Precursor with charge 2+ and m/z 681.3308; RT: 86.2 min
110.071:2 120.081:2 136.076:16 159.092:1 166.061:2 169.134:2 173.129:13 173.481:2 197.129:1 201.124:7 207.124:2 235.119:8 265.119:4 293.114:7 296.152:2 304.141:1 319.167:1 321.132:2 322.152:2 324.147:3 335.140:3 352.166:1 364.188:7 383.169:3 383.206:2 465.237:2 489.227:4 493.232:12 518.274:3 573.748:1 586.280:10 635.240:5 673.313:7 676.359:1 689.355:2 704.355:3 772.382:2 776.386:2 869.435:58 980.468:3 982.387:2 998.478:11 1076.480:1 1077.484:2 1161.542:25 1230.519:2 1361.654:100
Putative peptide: SLYEPVSPHWF, 0.99
Monoisotopic mass: 1360.6452 Da
Backbone bonds with an ion: 8 of 10
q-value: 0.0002
From protein: Triacylglycerol hydrolase DDHD2 (DDHD2, O94830)
Protein's organism: Homo sapiens
Order not fixed by the main ion series: S1-L2, W10-F11
Annotation:
110.071 2 Imm-H
120.081 2 Imm-F
136.076 16 Imm-Y
159.092 1 Imm-W
166.061 2 none
169.134 2 PV-CO internal
173.129 13 a2+
173.481 2 none
197.129 1 PV internal
201.124 7 b2+
207.124 2 PH-CO internal
235.119 8 PH internal
265.119 4 YE-CO internal
293.114 7 YE internal
296.152 2 HW-CO internal
304.141 1 SPH-H2O internal
319.167 1 none
321.132 2 none
322.152 2 SPH internal
324.147 3 HW internal
335.140 3 none
352.166 1 y2+
364.188 7 b3+
383.169 3 none
383.206 2 none
465.237 2 a4+
489.227 4 y3+
493.232 12 b4+
518.274 3 PVSPH internal
573.748 1 none
586.280 10 y4+
635.240 5 none
673.313 7 y5+
676.359 1 none
689.355 2 b6+
704.355 3 PVSPHW internal
772.382 2 y6+
776.386 2 b7+
869.435 58 y7+
980.468 3 y8-H2O+
982.387 2 none
998.478 11 y8+
1076.480 1 none
1077.484 2 none
1161.542 25 y9+
1230.519 2 none
1361.654 100 p+

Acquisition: Taxonomy: Homo sapiens. Experimental condition: run type: fraction series; strain: SK-N-MC expressing HLA-A*02:01; material: cells; health: Ewing sarcoma; treatment: untreated; extract: HLA class I peptides (bb7.2 immunoprecipitation); fraction: 4. The peptides were not produced by a protease digestion step. Instrument used: Orbitrap Fusion.